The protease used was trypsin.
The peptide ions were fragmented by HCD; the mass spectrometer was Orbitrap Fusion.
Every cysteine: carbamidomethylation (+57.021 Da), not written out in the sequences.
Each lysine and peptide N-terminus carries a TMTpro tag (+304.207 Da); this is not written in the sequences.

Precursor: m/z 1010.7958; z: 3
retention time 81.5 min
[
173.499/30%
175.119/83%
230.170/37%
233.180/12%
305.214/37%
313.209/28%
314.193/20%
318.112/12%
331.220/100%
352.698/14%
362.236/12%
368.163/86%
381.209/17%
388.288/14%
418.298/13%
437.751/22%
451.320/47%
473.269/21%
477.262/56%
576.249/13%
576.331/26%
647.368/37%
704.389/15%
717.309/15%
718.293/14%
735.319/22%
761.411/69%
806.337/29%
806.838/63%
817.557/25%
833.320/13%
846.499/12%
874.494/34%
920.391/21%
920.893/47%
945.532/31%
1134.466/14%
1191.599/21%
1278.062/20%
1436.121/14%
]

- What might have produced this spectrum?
  GDVAGGLAMDIDNCSVMAVDCEDRR
How sure: secure
Other candidates: none found

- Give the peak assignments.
  175.119,y1
305.214,intact tag
313.209,y2-H2O
314.193,y2-NH3
318.112,internal AMD
331.220,y2
362.236,b1
368.163,y5++
477.262,b2
576.249,y9++
576.331,b3
647.368,b4
704.389,b5
717.309,y5-H2O
718.293,y5-NH3
735.319,y5
761.411,b6
806.337,y13++
833.320,y6-NH3
846.499,a7
874.494,b7
920.391,y15++
945.532,b8
1134.466,y9-NH3
1191.599,b10

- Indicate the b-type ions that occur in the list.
  b1, b2, b3, b4, b5, b6, b7, b8 and b10.

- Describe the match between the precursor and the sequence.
  Using the theoretical m/z of 1010.7951, one obtains an error of +0.7 ppm.